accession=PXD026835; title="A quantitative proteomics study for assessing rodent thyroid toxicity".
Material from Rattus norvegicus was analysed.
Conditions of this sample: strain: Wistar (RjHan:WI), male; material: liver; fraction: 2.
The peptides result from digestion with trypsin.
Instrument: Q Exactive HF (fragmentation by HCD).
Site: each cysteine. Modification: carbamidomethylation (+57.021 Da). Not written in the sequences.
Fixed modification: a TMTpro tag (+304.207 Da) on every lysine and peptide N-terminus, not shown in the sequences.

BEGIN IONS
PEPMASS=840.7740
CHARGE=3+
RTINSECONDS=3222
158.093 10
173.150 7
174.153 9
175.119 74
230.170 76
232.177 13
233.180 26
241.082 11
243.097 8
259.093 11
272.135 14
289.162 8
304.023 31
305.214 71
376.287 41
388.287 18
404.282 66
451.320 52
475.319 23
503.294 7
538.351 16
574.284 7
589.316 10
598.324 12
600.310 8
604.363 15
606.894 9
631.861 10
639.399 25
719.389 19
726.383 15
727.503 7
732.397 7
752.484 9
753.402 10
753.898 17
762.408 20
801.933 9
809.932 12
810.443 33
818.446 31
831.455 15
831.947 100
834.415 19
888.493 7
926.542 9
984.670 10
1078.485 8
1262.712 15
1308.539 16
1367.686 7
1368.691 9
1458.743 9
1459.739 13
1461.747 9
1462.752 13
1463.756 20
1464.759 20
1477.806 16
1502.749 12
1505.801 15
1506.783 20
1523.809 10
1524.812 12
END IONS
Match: VAEDDEDDDVETKK
Certainty: 99%
Alternative assignments: none in contention
Modifications: only the fixed ones
Monoisotopic mass: 2519.3060 Da
Matched intensity: 28%
Bonds covered: 9 of 13
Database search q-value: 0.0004
Residues whose order the peaks leave open: E6-D7, V10-E11, T12-K13
Annotation:
  451.32 y1+
  984.67 y3+
  606.89 y5++
  404.28 b1+
  475.32 b2+
  604.36 b3+
  719.39 b4+
  834.42 b5+
  1078.49 b7+
  1308.54 b9+
  376.29 a1+
  305.21 cleaved tag